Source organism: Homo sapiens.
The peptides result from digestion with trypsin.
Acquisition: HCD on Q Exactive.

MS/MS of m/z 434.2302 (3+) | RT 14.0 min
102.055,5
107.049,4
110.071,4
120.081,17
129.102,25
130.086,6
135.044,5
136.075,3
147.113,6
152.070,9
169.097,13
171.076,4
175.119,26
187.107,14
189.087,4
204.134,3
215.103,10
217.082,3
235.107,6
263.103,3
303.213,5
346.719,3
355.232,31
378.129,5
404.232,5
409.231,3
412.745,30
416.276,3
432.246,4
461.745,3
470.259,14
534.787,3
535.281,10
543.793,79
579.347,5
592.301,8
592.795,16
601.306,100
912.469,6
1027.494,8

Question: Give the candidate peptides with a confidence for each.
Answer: VDFDDIHRKR (confidence 0.99)

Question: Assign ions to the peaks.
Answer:
| m/z | ion |
|---|---|
| 110.071 | H immonium |
| 120.081 | F immonium |
| 175.119 | y1 |
| 187.107 | a2 |
| 215.103 | b2 |
| 235.107 | int DF-CO |
| 263.103 | int DF |
| 303.213 | y2 |
| 346.719 | y5-NH3++ |
| 355.232 | y5++ |
| 378.129 | int DFD |
| 404.232 | y6-NH3++ |
| 412.745 | y6++ |
| 461.745 | y7-NH3++ |
| 470.259 | y7++ |
| 534.787 | y8-H2O++ |
| 535.281 | y8-NH3++ |
| 543.793 | y8++ |
| 579.347 | y4-NH3 |
| 592.301 | y9-H2O++ |
| 592.795 | y9-NH3++ |
| 601.306 | y9++ |

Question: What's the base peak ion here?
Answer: m/z 601.306 represents y9++, namely the last 9 residues (DFDDIHRKR), charge 2+.

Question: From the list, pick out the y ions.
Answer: y1, y2, y5, y6, y7, y8 and y9.

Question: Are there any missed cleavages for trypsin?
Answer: After R8 and K9; 2 in total.

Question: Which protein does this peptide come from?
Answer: Troponin T, slow skeletal muscle (TNNT1, P13805), residues 61 to 70 (not unique: other genes encoding it, 1).